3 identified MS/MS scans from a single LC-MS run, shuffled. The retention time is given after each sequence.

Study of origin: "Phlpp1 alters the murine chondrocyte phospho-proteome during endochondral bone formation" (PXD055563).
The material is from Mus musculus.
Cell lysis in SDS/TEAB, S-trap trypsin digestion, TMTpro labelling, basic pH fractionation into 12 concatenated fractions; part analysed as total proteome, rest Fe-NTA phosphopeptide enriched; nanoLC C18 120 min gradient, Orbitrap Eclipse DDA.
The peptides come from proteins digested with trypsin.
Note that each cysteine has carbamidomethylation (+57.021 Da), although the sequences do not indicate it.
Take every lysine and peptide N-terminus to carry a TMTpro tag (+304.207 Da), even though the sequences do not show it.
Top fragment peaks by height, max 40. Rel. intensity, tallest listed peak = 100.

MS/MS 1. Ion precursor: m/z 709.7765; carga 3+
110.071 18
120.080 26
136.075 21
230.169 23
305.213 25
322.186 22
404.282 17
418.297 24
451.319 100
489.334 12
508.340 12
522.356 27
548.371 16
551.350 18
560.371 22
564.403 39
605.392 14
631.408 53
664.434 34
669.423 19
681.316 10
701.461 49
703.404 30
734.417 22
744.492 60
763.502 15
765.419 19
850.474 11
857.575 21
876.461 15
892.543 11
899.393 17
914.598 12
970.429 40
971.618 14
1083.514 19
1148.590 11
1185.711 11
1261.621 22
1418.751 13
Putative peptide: LAAAILGGVDQIHIK, 99%
Assignments:
imm. H: 110.07
intact tag: 305.21
b1: 418.30
y1: 451.32
b2: 489.33
b3: 560.37
y2: 564.40
b4: 631.41
y3: 701.46
b5: 744.49
b6: 857.58
b7: 914.60
b8: 971.62
b10: 1185.71
tR = 116.3 min

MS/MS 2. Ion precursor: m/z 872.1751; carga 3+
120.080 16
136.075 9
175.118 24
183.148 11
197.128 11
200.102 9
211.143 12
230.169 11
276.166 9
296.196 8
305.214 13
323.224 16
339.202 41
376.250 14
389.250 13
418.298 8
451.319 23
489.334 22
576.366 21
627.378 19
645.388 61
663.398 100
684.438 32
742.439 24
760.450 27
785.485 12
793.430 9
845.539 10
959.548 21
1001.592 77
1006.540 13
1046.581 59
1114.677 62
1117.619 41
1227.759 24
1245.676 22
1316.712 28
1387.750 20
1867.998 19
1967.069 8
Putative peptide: ALSSPLQLLAAQASSSTPVVITR, 99%
Assignments:
y1: 175.12
internal PL-CO: 183.15
internal PV: 197.13
internal AQ: 200.10
internal PL: 211.14
y2: 276.17
internal PVV: 296.20
intact tag: 305.21
internal PLQ: 339.20
b1: 376.25
y3: 389.25
b2: 489.33
b3: 576.37
b4-H2O: 645.39
b4: 663.40
y6: 684.44
b5-H2O: 742.44
b5: 760.45
y7: 785.49
y9: 959.55
b7: 1001.59
y10: 1046.58
b8: 1114.68
y11: 1117.62
b9: 1227.76
y12: 1245.68
y13: 1316.71
y14: 1387.75
tR = 121.5 min

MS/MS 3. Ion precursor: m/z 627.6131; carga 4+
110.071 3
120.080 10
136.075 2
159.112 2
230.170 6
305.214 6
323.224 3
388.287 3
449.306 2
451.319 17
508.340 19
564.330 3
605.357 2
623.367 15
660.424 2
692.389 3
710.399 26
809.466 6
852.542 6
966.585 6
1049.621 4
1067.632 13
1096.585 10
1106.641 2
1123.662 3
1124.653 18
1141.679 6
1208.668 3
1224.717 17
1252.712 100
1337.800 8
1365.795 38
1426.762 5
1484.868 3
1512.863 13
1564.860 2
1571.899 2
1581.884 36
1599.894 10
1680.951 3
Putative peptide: KDNTGQIFSVVSN[Deamidated]GK, 99%
Assignments:
imm. F: 120.08
intact tag: 305.21
y1: 451.32
y2: 508.34
y3-H2O: 605.36
y3: 623.37
y10 2+: 692.39
y4: 710.40
y5: 809.47
b2: 852.54
b3: 966.59
b4-H2O: 1049.62
b4: 1067.63
b5-H2O: 1106.64
b5: 1124.65
a6: 1224.72
b6: 1252.71
a7: 1337.80
b7: 1365.80
a8: 1484.87
b8: 1512.86
a9: 1571.90
b9-H2O: 1581.88
b9: 1599.89
b10-H2O: 1680.95
tR = 82.3 min